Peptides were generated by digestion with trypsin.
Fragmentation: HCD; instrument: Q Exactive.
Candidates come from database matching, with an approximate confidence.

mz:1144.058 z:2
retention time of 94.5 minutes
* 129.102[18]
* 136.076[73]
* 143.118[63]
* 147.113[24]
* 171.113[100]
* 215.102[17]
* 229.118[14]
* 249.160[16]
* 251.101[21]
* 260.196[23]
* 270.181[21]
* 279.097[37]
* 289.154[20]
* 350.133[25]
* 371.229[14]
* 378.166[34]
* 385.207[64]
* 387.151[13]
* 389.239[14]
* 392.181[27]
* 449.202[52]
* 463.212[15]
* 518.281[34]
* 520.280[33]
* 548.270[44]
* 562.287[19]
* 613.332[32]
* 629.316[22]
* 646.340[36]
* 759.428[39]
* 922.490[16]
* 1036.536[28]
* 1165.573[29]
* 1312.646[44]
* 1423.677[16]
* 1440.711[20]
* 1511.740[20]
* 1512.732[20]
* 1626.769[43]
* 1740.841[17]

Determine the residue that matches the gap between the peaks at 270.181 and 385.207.
A residue mass of 115.027, that of aspartate (D), matches the observed gap of 115.026.

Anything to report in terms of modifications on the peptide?
No.

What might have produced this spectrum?
AVVDYIDAQFENYLQEELK (99%)

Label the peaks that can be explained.
y1: 147.113
y2: 260.196
y3: 389.239
y4: 518.281
y5: 646.340
y6: 759.428
y7: 922.490
y8: 1036.536
y9: 1165.573
y10: 1312.646
y11: 1440.711
y12: 1511.740
y13: 1626.769
b2: 171.113
b3: 270.181
b4: 385.207
b5: 548.270
y1-H2O: 129.102
y3-H2O: 371.229
y5-NH3: 629.316
y11-NH3: 1423.677
a2: 143.118
a5: 520.280
VD internal: 215.102
ID internal: 229.118
DY-CO internal: 251.101
DY internal: 279.097
VDY internal: 378.166
QEE internal: 387.151
DYI internal: 392.181
imm. Y: 136.076
y12 M+1: 1512.732

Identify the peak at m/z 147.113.
For m/z 147.113, the assignment is y1: the last residue (K), charge 1+.

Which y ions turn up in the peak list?
y1, y2, y3, y4, y5, y6, y7, y8, y9, y10, y11, y12 and y13.

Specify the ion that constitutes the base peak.
Ion: b2. m/z: 171.113. Corresponds to the first 2 residues (AV), charge 1+.

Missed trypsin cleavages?
None present.